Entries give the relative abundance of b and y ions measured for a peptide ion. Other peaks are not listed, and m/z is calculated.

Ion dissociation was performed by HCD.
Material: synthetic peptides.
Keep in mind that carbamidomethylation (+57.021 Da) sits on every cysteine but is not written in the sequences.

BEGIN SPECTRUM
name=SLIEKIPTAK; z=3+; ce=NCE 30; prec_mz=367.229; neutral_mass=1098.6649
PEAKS
- 147.1128:260 (y1)
- 201.1234:265 (b2)
- 208.6288:131 (y4²⁺)
- 218.1499:205 (y2)
- 314.2074:51 (b3)
- 319.1976:156 (y3)
- 329.2183:62 (y6²⁺)
- 393.7396:33 (y7²⁺)
- 416.2504:999 (y4)
- 443.2500:14 (b4)
- 450.2816:115 (y8²⁺)
- 529.3344:204 (y5)
- 657.4294:257 (y6)
- 684.4291:12 (b6)
- 786.4720:224 (y7)
END SPECTRUM

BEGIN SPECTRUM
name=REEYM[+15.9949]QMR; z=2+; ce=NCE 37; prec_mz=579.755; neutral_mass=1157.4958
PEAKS
- 175.1190:999 (y1)
- 286.1510:87 (b2)
- 306.1594:70 (y2)
- 363.1498:85 (b5²⁺)
- 415.1936:408 (b3)
- 578.2569:280 (b4)
- 853.3509:94 (b6)
- 1002.4019:112 (y7)
END SPECTRUM

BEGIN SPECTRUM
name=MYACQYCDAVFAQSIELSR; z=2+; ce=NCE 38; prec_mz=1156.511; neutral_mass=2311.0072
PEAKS
- 175.1190:294 (y1)
- 262.1510:220 (y2)
- 295.1111:543 (b2)
- 366.1482:390 (b3)
- 375.2350:336 (y3)
- 504.2776:283 (y4)
- 526.1788:52 (b4)
- 617.3617:117 (y5)
- 654.2374:35 (b5)
- 704.3937:386 (y6)
- 832.4523:312 (y7)
- 903.4894:570 (y8)
- 1050.5579:999 (y9)
- 1149.6262:380 (y10)
- 1220.6633:467 (y11)
- 1335.6903:262 (y12)
- 1495.7209:291 (y13)
- 1658.7843:112 (y14)
END SPECTRUM

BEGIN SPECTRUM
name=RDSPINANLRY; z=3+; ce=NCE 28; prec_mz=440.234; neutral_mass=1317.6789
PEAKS
- 182.0812:128 (y1)
- 228.6137:104 (b4²⁺)
- 272.1353:34 (b2)
- 285.1557:19 (b5²⁺)
- 318.6768:15 (y5²⁺)
- 338.1823:83 (y2)
- 342.1772:36 (b6²⁺)
- 359.1674:999 (b3)
- 375.6983:23 (y6²⁺)
- 377.6957:42 (b7²⁺)
- 451.2664:204 (y3)
- 456.2201:117 (b4)
- 565.3093:458 (y4)
- 569.3042:538 (b5)
- 569.3098:538 (b10²⁺)
- 636.3464:442 (y5)
- 683.3471:271 (b6)
- 750.3893:942 (y6)
- 754.3842:41 (b7)
- 863.4734:17 (y7)
- 868.4272:14 (b8)
END SPECTRUM